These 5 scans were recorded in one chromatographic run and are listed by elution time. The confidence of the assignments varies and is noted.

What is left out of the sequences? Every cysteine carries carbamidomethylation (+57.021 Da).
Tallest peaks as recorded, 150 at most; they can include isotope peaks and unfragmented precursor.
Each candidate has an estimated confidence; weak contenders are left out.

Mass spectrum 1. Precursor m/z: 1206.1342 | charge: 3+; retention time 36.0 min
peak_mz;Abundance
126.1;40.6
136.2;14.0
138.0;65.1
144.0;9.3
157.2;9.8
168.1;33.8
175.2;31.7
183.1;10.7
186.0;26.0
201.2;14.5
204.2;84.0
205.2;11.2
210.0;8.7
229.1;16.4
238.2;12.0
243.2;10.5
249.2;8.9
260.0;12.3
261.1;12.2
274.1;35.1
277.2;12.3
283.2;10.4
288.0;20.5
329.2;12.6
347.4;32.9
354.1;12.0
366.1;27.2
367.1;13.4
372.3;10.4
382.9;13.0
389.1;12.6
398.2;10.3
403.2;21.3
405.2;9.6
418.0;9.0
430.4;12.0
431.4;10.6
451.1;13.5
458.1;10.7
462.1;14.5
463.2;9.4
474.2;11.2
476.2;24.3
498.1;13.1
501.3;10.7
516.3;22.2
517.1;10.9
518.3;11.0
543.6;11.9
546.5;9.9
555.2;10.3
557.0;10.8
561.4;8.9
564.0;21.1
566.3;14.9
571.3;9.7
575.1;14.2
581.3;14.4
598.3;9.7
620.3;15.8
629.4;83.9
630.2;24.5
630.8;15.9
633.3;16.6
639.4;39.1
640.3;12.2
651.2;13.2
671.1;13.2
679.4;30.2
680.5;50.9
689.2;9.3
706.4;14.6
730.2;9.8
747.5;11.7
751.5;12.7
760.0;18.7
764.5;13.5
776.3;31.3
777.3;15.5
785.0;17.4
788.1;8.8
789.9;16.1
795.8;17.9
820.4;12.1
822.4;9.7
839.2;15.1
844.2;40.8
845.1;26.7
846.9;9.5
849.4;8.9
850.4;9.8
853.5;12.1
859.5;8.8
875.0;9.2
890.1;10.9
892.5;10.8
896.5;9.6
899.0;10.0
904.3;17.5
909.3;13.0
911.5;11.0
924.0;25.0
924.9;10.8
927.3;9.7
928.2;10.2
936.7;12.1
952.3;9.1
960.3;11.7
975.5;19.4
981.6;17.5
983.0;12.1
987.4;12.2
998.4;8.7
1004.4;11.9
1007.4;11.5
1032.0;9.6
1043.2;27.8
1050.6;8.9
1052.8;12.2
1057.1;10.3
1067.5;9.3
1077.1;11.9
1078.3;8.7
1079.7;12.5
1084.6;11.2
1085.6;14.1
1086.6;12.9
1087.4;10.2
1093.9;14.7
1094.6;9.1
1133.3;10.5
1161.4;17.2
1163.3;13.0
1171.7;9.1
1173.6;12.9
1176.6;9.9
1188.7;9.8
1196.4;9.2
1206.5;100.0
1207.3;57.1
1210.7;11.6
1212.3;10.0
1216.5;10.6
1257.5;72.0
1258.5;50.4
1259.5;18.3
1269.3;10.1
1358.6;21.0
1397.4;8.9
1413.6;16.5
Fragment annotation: y1 +R = 175.2, y3 +GD = 347.4, y4 +E = 476.2, y5 +Y = 639.4, y6 +H = 776.3, y7 +Q = 904.3, y8 +A = 975.5, y11 +PGQ = 1257.5, y11^2+ = 629.4, y12 +T = 1358.6, y15^2+ +PAC = 844.2, y16^2+ +C = 924.0, y21^2+ = 1210.7, b2 +LD = 229.1, b5 +DGD = 516.3, b6 +Y = 679.4, b10 = 1196.4, b12 +GC = 1413.6, a2 or b4^2+ = 201.2, Imm-Y = 136.2, y5 isotope = 640.3, y6 isotope = 777.3, y11 isotope = 1258.5
Candidate peptides:
- LDDGDYLCEDGCQNNCPACTPGQAQHYEGDR at M+1 - moderate, 80%

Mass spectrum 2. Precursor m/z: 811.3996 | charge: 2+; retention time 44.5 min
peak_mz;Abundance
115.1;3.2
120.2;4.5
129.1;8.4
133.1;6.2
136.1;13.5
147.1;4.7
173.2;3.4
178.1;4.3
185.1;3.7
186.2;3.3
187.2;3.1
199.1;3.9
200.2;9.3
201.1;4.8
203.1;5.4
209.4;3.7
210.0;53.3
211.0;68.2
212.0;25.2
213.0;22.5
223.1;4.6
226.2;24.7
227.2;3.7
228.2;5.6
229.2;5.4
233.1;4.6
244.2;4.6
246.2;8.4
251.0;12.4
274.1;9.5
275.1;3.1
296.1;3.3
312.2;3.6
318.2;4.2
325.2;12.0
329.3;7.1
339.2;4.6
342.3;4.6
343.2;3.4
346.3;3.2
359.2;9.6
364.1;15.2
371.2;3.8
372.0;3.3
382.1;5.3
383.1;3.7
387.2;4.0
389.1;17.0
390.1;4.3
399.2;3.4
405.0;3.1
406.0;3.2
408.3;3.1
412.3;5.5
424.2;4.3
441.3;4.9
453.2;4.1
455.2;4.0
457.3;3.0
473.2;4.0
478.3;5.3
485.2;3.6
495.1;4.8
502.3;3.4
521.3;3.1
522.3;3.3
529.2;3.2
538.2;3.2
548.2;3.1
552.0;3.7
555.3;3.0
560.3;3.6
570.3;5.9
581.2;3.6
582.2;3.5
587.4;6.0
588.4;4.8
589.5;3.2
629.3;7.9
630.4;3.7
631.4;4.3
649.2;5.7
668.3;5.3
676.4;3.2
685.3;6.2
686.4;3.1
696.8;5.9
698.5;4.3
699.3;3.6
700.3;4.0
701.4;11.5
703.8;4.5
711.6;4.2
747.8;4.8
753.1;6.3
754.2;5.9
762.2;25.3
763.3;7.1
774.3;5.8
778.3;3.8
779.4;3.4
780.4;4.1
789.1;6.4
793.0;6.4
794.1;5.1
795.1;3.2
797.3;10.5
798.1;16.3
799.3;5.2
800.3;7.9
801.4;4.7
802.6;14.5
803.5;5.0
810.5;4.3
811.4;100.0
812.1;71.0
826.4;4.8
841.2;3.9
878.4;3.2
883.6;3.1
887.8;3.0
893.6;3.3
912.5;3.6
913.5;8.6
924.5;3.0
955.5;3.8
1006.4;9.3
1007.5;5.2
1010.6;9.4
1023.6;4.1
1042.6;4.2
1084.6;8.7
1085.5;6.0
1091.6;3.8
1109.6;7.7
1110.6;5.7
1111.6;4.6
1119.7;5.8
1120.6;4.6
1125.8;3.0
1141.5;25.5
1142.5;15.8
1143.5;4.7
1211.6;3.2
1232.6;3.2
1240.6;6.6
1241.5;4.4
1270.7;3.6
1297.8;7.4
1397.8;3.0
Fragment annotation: y1 +K = 147.1, y3 +PD = 359.2, y4 +N = 473.2, y6 +IN[Deamidated] = 701.4, y7 +V = 800.3, y8 +L = 913.5, y10 +GN = 1084.6, y11 +G = 1141.5, y12 +V = 1240.6, b2 +YS = 251.0, b3 +M = 382.1, b5 +VG = 538.2, y1-H2O = 129.1, y2-H2O = 244.2, y4-H2O = 455.2, y5-H2O = 570.3, y9-NH3 = 1010.6, b2-H2O = 233.1, b3-H2O = 364.1, a2 = 223.1, a4 = 453.2, prec-H2O^2+ = 802.6, y7 isotope = 801.4, y10 isotope = 1085.5, y11 isotope = 1142.5, y12 isotope = 1241.5
Candidate peptides:
- YSMVGGNLVIN[Deamidated]NPDK - strong, 90%
From protein: Contactin-1 (CNTN1, Q12860)
Position in protein: 91-105
Species: Homo sapiens
Order not shown by the fragments: Y1-S2, G6-N7, I10-N11, P13-D14

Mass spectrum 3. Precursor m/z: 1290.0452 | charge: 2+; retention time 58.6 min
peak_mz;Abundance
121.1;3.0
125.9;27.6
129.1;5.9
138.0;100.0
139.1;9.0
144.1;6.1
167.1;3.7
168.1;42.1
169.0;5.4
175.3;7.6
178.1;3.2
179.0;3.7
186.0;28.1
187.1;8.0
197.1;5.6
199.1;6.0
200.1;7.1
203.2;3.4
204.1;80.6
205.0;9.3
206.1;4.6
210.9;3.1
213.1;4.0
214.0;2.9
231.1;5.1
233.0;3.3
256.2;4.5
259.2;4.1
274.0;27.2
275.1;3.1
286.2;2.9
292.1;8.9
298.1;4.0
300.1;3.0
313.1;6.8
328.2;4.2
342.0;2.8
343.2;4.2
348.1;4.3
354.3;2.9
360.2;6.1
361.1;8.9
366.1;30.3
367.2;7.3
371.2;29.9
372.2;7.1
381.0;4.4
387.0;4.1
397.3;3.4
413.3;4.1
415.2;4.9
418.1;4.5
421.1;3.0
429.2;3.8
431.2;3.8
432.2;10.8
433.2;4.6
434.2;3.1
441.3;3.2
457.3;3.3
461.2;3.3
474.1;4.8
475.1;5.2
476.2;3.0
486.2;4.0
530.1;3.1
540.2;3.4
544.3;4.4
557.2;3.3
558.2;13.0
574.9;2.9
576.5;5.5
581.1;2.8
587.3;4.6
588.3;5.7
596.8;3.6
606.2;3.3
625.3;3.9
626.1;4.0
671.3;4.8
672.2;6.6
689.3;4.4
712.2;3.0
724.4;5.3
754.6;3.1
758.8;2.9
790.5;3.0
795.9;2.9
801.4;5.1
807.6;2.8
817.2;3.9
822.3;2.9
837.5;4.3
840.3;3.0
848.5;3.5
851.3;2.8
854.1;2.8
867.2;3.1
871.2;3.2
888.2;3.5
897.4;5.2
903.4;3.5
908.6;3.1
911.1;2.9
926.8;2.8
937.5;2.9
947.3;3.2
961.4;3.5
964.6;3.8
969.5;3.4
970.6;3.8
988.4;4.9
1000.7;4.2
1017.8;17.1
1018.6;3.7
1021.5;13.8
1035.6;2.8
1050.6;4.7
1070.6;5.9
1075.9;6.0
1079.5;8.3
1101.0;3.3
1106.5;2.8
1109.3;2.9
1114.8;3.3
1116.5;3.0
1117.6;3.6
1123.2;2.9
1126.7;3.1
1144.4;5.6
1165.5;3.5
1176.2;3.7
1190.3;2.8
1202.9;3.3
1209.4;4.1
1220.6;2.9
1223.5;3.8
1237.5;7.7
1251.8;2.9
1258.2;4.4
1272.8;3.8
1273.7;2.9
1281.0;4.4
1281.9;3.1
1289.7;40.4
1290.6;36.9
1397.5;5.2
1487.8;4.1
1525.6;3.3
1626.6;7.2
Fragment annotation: y2 +VR = 274.0, y3 +P = 371.2, y4 +D = 486.2, y6 +EW = 801.4, y7 +Y = 964.6, y8 +G = 1021.5, y10 +TD = 1237.5, y11 +C = 1397.5, y12 +Q = 1525.6, y13 +T = 1626.6, b4 = 475.1, b6 +TI = 689.3, y2-H2O = 256.2, b2-H2O = 199.1, b3-H2O = 328.2, b5-H2O = 558.2, b6-H2O = 671.3, b10-NH3 = 1165.5, y3 isotope = 372.2
Candidate peptides:
- DTEETITYTQCTDGYEWDPVR - very strong, 99%
From protein: EGF-containing fibulin-like extracellular matrix protein 1 (EFEMP1, Q12805)
Position in protein: 19-39
Species: Homo sapiens
Termini: one end was not made by the enzyme
Order not shown by the fragments: D1-E4, T5-I6, T7-Y8, T12-D13, E16-W17, V20-R21

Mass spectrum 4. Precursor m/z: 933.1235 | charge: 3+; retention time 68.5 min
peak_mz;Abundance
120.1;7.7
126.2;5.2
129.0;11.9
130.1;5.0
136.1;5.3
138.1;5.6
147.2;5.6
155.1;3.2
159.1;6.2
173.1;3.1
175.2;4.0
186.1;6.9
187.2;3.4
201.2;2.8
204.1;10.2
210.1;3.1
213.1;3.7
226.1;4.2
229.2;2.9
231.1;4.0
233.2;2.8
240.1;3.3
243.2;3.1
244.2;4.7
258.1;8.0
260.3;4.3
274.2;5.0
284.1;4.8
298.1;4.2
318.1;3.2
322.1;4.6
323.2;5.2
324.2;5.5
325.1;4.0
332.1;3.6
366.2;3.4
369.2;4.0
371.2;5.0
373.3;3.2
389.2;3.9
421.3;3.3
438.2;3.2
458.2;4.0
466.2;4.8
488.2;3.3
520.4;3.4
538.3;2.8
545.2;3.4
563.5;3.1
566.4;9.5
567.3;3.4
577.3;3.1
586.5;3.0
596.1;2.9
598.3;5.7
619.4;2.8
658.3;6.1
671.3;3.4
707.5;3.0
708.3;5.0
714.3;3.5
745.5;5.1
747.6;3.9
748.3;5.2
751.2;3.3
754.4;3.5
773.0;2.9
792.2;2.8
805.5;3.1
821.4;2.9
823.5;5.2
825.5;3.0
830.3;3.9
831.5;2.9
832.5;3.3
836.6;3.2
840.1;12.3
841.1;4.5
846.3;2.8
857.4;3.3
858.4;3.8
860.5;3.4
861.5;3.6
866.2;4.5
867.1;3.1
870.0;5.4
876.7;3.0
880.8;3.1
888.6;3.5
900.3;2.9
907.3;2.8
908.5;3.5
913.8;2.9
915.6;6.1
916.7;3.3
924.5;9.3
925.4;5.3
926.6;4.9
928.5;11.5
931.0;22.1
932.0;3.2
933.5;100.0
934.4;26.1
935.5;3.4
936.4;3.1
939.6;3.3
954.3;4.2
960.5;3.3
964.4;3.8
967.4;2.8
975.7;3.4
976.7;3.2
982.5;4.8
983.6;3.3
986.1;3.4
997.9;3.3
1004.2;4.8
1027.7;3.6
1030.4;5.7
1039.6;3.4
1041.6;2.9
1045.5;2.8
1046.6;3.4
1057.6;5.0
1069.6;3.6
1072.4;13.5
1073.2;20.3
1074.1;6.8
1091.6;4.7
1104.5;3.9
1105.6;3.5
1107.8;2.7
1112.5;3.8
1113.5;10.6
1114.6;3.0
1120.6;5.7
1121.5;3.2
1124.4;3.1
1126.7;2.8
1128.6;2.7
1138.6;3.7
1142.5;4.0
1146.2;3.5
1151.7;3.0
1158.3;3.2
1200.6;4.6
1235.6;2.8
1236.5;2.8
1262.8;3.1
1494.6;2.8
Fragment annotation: nothing assigned
Candidate peptides: not identified

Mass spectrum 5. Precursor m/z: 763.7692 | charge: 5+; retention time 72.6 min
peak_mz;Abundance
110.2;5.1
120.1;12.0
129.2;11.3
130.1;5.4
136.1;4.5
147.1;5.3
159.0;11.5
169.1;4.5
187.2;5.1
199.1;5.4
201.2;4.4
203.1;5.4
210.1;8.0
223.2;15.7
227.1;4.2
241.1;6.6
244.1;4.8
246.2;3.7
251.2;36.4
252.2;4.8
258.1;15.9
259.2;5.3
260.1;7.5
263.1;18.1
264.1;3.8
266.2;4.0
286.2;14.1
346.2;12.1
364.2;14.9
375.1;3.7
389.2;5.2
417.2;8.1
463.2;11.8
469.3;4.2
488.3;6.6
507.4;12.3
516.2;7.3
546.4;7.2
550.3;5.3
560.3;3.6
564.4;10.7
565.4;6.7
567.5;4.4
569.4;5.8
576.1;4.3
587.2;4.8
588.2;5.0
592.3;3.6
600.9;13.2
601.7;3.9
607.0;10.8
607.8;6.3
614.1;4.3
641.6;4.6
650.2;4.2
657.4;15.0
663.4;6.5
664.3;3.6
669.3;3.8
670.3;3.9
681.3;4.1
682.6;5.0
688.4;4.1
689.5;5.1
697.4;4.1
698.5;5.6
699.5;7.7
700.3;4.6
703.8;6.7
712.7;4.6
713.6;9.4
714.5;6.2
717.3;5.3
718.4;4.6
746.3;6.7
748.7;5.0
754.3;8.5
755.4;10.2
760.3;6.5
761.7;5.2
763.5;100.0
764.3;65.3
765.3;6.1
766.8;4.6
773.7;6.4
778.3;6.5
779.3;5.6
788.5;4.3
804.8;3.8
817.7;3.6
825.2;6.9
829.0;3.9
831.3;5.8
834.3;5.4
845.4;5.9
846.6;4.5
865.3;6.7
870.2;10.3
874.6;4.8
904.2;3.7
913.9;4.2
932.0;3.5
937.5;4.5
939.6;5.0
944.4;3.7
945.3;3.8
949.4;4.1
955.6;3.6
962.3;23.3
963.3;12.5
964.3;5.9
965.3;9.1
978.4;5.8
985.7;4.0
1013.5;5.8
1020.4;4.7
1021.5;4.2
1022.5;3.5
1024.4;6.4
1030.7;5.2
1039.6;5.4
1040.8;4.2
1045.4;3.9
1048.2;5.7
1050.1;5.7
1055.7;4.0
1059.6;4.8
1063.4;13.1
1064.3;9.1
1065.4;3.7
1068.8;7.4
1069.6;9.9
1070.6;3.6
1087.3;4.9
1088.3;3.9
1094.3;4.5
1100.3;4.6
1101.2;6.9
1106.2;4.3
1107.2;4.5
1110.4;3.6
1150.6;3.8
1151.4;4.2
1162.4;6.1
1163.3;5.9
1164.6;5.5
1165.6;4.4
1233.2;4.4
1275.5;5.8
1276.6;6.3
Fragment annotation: nothing assigned
Candidate peptides: no peptide assigned

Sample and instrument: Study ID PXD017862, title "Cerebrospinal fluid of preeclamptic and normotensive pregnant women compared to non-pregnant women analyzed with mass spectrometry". Material from Homo sapiens was analysed. Sample details: material: cerebrospinal fluid. Proteins were subjected to digestion with trypsin. Spectra from Orbitrap Fusion Lumos, fragmentation method HCD. Fragments were measured at unit resolution, so match them within 0.5 m/z.